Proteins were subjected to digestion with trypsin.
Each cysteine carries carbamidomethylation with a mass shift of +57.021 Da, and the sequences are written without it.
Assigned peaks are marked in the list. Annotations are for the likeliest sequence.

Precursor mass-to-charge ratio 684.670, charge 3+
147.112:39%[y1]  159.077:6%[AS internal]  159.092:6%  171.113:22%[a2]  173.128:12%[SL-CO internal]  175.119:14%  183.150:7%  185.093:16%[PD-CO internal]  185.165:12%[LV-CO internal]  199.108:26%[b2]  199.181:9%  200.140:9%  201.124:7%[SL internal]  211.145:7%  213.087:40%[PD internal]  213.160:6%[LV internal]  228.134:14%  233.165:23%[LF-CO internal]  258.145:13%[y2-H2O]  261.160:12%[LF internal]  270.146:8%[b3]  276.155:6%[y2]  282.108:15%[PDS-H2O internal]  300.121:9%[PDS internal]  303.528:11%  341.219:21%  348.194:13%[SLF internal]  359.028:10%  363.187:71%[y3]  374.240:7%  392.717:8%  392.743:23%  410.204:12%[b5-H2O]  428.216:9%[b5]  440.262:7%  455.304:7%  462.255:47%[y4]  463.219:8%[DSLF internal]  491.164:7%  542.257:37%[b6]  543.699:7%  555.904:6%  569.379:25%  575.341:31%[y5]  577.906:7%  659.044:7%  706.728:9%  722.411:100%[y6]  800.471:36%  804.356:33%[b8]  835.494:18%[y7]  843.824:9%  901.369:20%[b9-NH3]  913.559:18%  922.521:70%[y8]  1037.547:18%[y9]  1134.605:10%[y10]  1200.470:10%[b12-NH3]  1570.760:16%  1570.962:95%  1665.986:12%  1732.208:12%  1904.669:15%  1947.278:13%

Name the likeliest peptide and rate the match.
TPASANFDNPDSLFLVSEK (prob. 0.99)

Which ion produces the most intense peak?
The identity of the m/z 722.411 peak is y6: the last 6 residues (FLVSEK), charge 1+.

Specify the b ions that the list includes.
b2, b3, b5, b6 and b8.

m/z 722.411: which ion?
m/z 722.411 is assigned as y6, that is, the last 6 residues (FLVSEK), charge 1+.

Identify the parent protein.
cystathionine beta-synthase (G4LXX5), residues 153 to 171.